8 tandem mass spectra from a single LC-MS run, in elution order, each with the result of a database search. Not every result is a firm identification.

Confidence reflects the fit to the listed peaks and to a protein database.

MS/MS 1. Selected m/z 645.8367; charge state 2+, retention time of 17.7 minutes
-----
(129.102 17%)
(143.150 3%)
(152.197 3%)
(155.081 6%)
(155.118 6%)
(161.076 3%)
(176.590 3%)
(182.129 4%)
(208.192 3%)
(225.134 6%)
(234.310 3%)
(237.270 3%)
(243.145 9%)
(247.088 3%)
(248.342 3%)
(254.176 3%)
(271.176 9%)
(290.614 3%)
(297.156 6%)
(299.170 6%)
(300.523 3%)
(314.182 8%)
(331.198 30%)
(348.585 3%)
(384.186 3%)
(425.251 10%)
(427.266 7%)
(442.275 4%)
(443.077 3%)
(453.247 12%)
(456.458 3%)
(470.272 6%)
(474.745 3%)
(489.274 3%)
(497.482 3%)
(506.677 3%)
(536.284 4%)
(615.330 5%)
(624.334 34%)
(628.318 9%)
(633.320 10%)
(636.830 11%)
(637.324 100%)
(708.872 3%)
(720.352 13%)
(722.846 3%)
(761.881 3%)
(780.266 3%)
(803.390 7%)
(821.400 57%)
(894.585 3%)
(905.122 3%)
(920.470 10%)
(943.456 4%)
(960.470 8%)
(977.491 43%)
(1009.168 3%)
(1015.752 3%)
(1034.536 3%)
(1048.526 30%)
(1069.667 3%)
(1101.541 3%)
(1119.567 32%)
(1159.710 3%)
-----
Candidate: [+43.0058]-KAAGVTSGSGTPSK, 65%; K[+43.0058]AAGVTSGSGTPSK, 20%
The fragments leave the site open.
Annotation, assuming the first: 331.198 y3, 633.320 y7, 720.352 y8, 821.400 y9, 920.470 y10, 977.491 y11, 1048.526 y12, 1119.567 y13, 243.145 b2, 314.182 b3, 470.272 b5, 960.470 b11, 129.102 y1-H2O, 803.390 y9-H2O, 225.134 b2-H2O, 297.156 b3-NH3, 453.247 b5-NH3, 943.456 b11-NH3, 442.275 a5, 636.830 precursor-H2O 2+, 637.324 precursor-NH3 2+, 299.170 internal AAGV

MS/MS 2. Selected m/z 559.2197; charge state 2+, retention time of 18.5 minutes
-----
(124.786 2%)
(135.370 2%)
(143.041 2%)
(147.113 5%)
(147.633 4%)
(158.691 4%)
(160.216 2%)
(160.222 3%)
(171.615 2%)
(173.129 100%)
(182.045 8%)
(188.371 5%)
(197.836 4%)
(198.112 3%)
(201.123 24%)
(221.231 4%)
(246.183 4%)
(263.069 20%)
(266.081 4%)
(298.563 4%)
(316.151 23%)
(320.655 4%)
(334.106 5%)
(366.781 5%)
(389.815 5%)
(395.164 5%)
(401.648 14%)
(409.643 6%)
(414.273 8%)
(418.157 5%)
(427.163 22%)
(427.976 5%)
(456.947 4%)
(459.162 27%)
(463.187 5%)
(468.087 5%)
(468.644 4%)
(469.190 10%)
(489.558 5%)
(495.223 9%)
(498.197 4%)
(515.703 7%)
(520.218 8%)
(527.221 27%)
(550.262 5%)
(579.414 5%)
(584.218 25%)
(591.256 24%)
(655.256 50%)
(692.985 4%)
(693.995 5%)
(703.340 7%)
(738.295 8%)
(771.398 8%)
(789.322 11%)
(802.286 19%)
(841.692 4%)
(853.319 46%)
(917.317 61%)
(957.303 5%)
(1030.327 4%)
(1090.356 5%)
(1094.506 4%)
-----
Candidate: SLDM[+15.9949]ADMM[+31.9898]R, 45%; SLDM[+15.9949]ADM[+31.9898]MR, 45%
The fragments leave the site open.
Annotation, assuming the first: 469.190 y3, 584.218 y4, 655.256 y5, 802.286 y6, 401.648 y6 2+, 917.317 y7, 459.162 y7 2+, 515.703 y8 2+, 201.123 b2, 316.151 b3, 463.187 b4, 738.295 y6-CH4SO, 853.319 y7-CH4SO, 427.163 y7-CH4SO 2+, 173.129 a2, 527.221 precursor-CH4SO 2+, 263.069 internal DM[+15.9949], 334.106 internal DM[+15.9949]A

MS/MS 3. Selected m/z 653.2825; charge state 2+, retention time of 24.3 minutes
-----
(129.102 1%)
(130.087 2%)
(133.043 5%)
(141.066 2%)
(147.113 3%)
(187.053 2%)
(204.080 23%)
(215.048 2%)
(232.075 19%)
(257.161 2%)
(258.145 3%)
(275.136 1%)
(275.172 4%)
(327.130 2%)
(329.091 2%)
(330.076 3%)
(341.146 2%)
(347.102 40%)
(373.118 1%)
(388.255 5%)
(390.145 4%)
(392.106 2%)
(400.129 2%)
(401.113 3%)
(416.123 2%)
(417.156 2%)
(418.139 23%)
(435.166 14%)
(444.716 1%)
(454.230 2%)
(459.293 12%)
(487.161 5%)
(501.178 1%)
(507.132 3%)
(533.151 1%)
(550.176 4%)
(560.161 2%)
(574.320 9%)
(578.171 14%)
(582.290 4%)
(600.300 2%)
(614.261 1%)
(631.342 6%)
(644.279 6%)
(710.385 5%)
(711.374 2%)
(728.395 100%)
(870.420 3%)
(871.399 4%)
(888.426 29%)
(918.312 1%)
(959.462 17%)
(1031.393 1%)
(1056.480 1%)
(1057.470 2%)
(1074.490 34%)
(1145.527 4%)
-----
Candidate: C[+57.0215]ADAC[+57.0215]PGN[+0.9840]ALQK, 99%
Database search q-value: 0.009; Stretches of unproven order: none
Annotation: 147.113 y1, 275.172 y2, 388.255 y3, 459.293 y4, 574.320 y5, 631.342 y6, 728.395 y7, 888.426 y8, 444.716 y8 2+, 959.462 y9, 1074.490 y10, 1145.527 y11, 232.075 b2, 347.102 b3, 418.139 b4, 578.171 b5, 918.312 b9, 1031.393 b10, 129.102 y1-H2O, 130.087 y1-NH3, 257.161 y2-H2O, 258.145 y2-NH3, 711.374 y7-NH3, 871.399 y8-NH3, 1056.480 y10-H2O, 1057.470 y10-NH3, 329.091 b3-H2O, 400.129 b4-H2O, 560.161 b5-H2O, 133.043 a1, 204.080 a2, 390.145 a4, 550.176 a5, 644.279 precursor-H2O 2+, 341.146 internal PGN[+0.9840]A, 454.230 internal PGN[+0.9840]AL, 582.290 internal PGN[+0.9840]ALQ

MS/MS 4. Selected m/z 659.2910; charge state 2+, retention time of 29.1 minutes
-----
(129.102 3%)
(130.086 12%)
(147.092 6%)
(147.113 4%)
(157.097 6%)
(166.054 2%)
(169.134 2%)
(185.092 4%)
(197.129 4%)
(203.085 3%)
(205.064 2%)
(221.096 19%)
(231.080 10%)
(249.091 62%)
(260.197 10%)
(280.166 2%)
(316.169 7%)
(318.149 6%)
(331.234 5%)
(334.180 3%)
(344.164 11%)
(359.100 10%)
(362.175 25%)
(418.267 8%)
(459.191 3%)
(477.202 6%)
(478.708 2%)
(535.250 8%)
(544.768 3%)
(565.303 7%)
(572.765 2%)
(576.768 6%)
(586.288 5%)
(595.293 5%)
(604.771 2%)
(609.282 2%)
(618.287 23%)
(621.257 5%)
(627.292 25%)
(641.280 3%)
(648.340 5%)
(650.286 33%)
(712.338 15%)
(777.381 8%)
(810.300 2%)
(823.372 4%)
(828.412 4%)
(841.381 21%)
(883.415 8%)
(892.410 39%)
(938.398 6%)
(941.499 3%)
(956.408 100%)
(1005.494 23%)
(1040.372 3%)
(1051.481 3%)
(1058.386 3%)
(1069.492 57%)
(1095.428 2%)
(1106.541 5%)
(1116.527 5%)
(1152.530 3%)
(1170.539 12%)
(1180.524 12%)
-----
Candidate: M[+15.9949]TIDEMM[+31.9898]SAIK, 50%; M[+15.9949]TIDEM[+31.9898]MSAIK, 40%
The fragments leave the site open.
Annotation, assuming the first: 147.113 y1, 260.197 y2, 331.234 y3, 418.267 y4, 712.338 y6, 841.381 y7, 956.408 y8, 478.708 y8 2+, 1069.492 y9, 535.250 y9 2+, 1170.539 y10, 249.091 b2, 362.175 b3, 477.202 b4, 1058.386 b9, 129.102 y1-H2O, 130.086 y1-NH3, 823.372 y7-H2O, 938.398 y8-H2O, 1051.481 y9-H2O, 1152.530 y10-H2O, 576.768 y10-H2O 2+, 185.092 b2-CH4SO, 231.080 b2-H2O, 344.164 b3-H2O, 459.191 b4-H2O, 1040.372 b9-H2O, 221.096 a2, 334.180 a3, 627.292 precursor-CH4SO 2+, 650.286 precursor-H2O 2+

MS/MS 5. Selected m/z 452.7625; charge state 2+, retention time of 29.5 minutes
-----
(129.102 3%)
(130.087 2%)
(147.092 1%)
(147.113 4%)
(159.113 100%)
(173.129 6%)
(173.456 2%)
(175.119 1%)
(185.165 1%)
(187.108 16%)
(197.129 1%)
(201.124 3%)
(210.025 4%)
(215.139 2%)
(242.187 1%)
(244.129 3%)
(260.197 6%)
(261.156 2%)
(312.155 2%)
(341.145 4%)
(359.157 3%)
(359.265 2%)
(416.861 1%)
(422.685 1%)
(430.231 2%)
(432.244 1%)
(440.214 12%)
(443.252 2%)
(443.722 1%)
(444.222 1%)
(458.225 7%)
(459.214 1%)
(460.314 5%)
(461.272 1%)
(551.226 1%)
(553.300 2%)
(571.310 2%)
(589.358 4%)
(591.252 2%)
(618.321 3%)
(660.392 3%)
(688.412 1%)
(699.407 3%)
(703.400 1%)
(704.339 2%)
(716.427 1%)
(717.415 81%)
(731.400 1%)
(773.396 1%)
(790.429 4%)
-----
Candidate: SVGAETVIK isolated at M+1, 99%
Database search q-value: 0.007; Stretches of unproven order: S1-V2
Annotation: 147.113 y1, 260.197 y2, 359.265 y3, 460.314 y4, 589.358 y5, 660.392 y6, 717.415 y7, 187.108 b2, 244.129 b3, 129.102 y1-H2O, 130.087 y1-NH3, 242.187 y2-H2O, 699.407 y7-H2O, 159.113 a2, 443.252 precursor-H2O 2+, 173.129 internal TV-CO, 201.124 internal TV, 359.157 internal GAET

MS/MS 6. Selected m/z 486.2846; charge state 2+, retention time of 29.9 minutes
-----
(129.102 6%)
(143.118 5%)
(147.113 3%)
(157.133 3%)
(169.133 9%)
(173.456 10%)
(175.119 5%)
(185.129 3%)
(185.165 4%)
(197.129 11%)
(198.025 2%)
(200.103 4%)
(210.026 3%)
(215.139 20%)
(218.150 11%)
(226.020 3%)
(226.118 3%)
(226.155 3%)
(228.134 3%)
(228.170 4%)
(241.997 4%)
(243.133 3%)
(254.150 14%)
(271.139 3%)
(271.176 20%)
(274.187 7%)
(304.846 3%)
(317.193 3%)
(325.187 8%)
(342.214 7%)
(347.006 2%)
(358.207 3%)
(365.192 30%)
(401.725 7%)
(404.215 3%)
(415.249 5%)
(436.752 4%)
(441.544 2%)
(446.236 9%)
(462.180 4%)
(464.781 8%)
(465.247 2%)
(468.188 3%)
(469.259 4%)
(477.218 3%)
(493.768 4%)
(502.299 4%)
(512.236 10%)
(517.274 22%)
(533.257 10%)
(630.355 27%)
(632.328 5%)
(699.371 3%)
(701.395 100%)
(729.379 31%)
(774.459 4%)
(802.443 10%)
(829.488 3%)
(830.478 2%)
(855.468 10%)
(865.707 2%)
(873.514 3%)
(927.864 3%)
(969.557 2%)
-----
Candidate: [+43.0058]-VKALAEAAR, 70%; VK[+43.0058]ALAEAAR, 20%
The fragments leave the site open.
Annotation, assuming the first: 175.119 y1, 317.193 y3, 446.236 y4, 517.274 y5, 630.355 y6, 701.395 y7, 829.488 y8, 415.249 y8 2+, 271.176 b2, 342.214 b3, 254.150 b2-NH3, 325.187 b3-NH3, 157.133 internal AL-CO, 185.129 internal AL

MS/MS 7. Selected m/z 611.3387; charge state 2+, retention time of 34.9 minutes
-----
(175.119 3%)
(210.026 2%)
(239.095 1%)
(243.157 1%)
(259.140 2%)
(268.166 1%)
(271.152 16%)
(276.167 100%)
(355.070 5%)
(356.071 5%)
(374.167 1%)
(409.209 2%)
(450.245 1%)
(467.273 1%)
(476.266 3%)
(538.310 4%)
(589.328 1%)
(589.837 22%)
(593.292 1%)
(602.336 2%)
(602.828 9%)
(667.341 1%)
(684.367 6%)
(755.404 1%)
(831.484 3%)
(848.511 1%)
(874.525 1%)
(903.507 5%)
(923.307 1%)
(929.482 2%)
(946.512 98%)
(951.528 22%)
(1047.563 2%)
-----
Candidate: [+43.0058]-ARPVAPPVDTR, 80%
Annotation: 175.119 y1, 276.167 y2, 684.367 y6, 755.404 y7, 951.528 y9, 476.266 y9 2+, 271.152 b2, 467.273 b4, 538.310 b5, 831.484 b8, 946.512 b9, 1047.563 b10, 259.140 y2-NH3, 374.167 y3-NH3, 667.341 y6-NH3, 450.245 b4-NH3, 929.482 b9-NH3, 243.157 a2, 602.336 precursor-H2O 2+, 602.828 precursor-NH3 2+, 268.166 internal PVA, 409.209 internal PPVD

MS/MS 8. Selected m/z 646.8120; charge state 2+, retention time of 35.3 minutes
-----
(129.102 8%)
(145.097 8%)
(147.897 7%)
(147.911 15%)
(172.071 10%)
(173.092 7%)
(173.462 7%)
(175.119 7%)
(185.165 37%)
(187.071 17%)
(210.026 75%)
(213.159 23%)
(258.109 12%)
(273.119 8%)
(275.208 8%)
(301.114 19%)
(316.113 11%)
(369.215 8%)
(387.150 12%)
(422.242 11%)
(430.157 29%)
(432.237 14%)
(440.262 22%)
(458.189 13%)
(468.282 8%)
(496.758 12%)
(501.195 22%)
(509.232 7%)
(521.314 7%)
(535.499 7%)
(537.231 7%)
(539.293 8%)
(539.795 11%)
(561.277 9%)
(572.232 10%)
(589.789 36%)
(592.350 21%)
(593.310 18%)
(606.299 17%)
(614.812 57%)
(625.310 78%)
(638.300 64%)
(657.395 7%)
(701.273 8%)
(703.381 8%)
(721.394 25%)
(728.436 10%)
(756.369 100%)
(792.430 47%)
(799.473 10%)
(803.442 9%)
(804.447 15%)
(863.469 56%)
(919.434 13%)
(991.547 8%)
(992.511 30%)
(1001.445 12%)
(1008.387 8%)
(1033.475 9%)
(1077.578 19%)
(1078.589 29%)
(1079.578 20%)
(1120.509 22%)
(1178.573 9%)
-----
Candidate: [+43.0058]-AGEEAAEAVM[+15.9949]KK, 90%
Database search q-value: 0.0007; Stretches of unproven order: none
Annotation: 275.208 y2, 422.242 y3, 521.314 y4, 592.350 y5, 721.394 y6, 792.430 y7, 863.469 y8, 432.237 y8 2+, 992.511 y9, 496.758 y9 2+, 561.277 y10 2+, 1178.573 y11, 589.789 y11 2+, 172.071 b2, 301.114 b3, 430.157 b4, 501.195 b5, 572.232 b6, 701.273 b7, 129.102 y1-H2O, 657.395 y6-CH4SO, 703.381 y6-H2O, 799.473 y8-CH4SO, 273.119 a3, 614.812 precursor-CH4SO 2+, 638.300 precursor-NH3 2+, 316.113 internal GEE, 387.150 internal GEEA

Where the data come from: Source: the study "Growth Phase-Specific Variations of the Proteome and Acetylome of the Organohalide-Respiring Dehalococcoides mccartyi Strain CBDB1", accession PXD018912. The sample was taken from Dehalococcoides mccartyi CBDB1. Urea lysis with freeze/thaw and sonication, DTT/IAA, trypsin digestion, C18 desalting; acetyl-lysine peptides enriched with PTMScan antibody beads; nanoLC C18 100 min gradient, Orbitrap Fusion or Q Exactive HF, HCD data-dependent acquisition. The proteins had been digested by trypsin.